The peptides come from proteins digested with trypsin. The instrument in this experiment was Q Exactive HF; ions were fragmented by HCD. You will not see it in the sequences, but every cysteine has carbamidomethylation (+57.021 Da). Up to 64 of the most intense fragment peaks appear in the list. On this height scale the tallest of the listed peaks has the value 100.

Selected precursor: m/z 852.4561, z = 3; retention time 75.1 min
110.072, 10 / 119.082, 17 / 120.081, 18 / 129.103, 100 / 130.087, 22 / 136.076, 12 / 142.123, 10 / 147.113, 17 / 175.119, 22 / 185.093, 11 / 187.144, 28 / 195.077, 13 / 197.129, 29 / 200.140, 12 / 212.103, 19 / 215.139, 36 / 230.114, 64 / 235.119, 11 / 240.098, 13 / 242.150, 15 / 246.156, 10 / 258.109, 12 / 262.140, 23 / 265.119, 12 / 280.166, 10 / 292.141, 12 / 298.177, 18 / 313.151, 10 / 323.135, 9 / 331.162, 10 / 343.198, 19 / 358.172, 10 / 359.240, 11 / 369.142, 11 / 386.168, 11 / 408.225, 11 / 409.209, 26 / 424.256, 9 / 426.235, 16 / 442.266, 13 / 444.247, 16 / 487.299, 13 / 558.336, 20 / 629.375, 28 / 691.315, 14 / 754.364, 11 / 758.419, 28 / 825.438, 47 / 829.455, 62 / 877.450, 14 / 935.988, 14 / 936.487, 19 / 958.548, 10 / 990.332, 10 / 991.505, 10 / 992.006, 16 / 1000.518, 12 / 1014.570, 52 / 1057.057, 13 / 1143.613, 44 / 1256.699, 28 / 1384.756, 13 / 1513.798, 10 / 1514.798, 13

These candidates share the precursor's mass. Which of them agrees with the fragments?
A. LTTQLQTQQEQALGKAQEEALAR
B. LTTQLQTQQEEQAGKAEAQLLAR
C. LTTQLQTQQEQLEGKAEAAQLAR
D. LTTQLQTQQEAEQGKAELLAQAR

C - LTTQLQTQQEQLEGKAEAAQLAR.

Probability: 0.99
Assigned peaks:
175.119  y1
187.144  a2
197.129  b2-H2O
200.140  internal-KA
212.103  internal-TQ-H2O
215.139  b2
230.114  internal-TQ
240.098  internal-QE-H2O
242.150  internal-QL
246.156  y2
258.109  internal-QE
298.177  b3-H2O
313.151  internal-TTQ-H2O
331.162  internal-TTQ
343.198  internal-TQL
358.172  internal-QTQ
359.240  y3
386.168  internal-QQE
426.235  b4-H2O
444.247  b4
487.299  y4
558.336  y5
629.375  y6
758.419  y7
829.455  y8
935.988  y17 2+
936.487  y17 2+ isotope
991.505  y18-NH3 2+
992.006  y18-NH3 2+ isotope
1014.570  y10
1143.613  y11
1256.699  y12
1384.756  y13
1513.798  y14
1514.798  y14 isotope